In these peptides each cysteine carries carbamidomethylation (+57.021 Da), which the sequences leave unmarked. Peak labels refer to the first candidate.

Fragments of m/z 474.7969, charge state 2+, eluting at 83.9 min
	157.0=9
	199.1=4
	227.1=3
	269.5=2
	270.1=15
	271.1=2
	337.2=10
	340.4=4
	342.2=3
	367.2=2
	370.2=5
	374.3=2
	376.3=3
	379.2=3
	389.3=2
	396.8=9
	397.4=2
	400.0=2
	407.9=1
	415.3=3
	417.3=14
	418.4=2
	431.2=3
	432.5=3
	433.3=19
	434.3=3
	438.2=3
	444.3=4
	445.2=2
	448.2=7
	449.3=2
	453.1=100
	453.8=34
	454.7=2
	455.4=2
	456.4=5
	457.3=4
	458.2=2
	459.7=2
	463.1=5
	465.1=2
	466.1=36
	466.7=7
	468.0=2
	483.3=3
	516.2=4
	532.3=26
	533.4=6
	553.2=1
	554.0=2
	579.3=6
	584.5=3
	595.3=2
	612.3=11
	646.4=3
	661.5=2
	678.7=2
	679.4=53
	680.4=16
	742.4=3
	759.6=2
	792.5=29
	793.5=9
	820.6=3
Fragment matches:
m/z 157.0: b1
m/z 270.1: b2
m/z 376.3: y3
m/z 396.8: y7++
m/z 415.3: y4-H2O
m/z 417.3: b3
m/z 418.4: b3 M+1
m/z 433.3: y4
m/z 434.3: y4 M+1
m/z 466.1: precursor-H2O++
m/z 532.3: y5
m/z 533.4: y5 M+1
m/z 646.4: a6
m/z 679.4: y6
m/z 680.4: y6 M+1
m/z 792.5: y7
m/z 793.5: y7 M+1
Proposed peptide: [Carbamyl]-ILFVGTKK
Estimated probability: 85%
Modifications: carbamylation on the N-terminus; Elemental formula: C45H77N11O11; Precursor error: -1.2 ppm; From protein: Small ribosomal subunit protein uS2 (rpsB, P21464); Protein positions: 67-74; Taxon: Bacillus subtilis

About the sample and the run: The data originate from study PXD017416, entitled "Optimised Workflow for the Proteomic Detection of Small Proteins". Sample source (organism): Bacillus subtilis subsp. subtilis str. 168. Recorded for this sample: strain: 168 trp+; material: cells; extract: Lys-C digest; method: LTQ Orbitrap Elite, CID. Precursors were fragmented using CID. MS2 resolution: low (0.5 m/z tolerance).